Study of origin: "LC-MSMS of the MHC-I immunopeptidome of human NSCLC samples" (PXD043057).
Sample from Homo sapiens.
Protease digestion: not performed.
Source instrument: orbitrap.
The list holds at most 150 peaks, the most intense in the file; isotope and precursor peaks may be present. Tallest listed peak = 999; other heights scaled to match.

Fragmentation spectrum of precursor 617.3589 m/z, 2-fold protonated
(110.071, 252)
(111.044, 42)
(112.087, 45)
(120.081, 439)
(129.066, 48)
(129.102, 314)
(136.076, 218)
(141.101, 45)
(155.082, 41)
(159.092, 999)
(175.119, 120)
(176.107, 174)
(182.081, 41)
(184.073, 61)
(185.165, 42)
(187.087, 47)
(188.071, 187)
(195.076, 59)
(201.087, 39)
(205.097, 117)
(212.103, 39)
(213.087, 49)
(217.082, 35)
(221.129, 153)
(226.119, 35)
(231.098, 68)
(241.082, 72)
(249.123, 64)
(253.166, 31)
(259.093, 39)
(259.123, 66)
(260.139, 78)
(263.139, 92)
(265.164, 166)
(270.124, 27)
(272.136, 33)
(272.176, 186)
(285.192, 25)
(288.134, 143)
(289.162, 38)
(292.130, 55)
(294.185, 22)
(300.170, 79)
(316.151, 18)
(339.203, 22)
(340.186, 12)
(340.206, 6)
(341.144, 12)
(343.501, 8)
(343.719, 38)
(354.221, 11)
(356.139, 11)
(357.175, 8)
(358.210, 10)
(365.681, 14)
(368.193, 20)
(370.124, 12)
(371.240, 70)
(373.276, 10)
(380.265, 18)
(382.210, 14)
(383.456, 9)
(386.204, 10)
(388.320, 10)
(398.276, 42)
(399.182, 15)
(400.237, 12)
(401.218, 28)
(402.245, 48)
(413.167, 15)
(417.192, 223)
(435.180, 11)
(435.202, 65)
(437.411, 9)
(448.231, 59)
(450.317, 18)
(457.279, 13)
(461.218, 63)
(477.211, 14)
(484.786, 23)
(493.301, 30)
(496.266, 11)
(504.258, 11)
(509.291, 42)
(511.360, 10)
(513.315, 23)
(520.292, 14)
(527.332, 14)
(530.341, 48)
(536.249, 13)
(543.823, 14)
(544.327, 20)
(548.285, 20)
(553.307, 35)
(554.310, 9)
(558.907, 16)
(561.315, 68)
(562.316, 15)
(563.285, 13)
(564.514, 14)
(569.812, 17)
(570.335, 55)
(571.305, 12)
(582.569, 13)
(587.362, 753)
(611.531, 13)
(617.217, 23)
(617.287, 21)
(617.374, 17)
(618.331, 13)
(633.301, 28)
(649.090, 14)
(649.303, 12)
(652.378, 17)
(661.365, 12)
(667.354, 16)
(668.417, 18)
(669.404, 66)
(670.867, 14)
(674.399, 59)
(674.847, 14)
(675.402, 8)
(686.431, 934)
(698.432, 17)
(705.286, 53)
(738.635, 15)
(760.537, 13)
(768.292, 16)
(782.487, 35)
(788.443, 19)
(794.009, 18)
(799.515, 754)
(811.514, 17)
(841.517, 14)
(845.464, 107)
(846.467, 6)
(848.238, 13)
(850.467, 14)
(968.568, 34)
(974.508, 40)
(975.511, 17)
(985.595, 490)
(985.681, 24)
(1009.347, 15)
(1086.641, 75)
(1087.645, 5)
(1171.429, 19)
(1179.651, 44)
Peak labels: Imm-R-NH3 at 112.087, Imm-F at 120.081, Imm-W at 159.092, y1 at 175.119, a2 at 221.129, b2 at 249.123, int(TW-CO) at 260.139, int(TW-H2O) at 270.124, y2-NH3 at 272.136, int(WL-CO) at 272.176, int(VGK) at 285.192, int(TW) at 288.134, y2 at 289.162, y5(2+) at 294.185, int(WL) at 300.170, y6(2+) at 343.719, int(LVGK) at 398.276, int(TWL) at 401.218, y3 at 402.245, b3-H2O at 417.192, b3 at 435.202, y8-NH3(2+) at 484.786, y8(2+) at 493.301, y4-NH3 at 513.315, a4 at 520.292, y4 at 530.341, y9(2+) at 543.823, b4 at 548.285, y5-NH3 at 570.335, y5 at 587.362, y6-NH3 at 669.404, y6 at 686.431, y7-NH3 at 782.487, y7 at 799.515, y8-NH3 at 968.568, y8 at 985.595, y9 at 1086.641, y9 iso1 at 1087.645
Likeliest peptide: FTWLVGKINR [0.99]
Modified residues: none; Theoretical neutral mass: 1232.7030 Da; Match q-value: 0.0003; Protein: Unconventional myosin-Ic (MYO1C, O00159); Species: Homo sapiens; Precursor neutral mass: 1232.703 Da
Apparently also in the isolation window: EEEGNLLRSW [z=2] - y1 at 205.097, b2 at 259.093, y2 at 292.130, y3 at 448.231, y4 at 561.315, y5 at 674.399, y6 at 788.443, y7 at 845.464, y8 at 974.508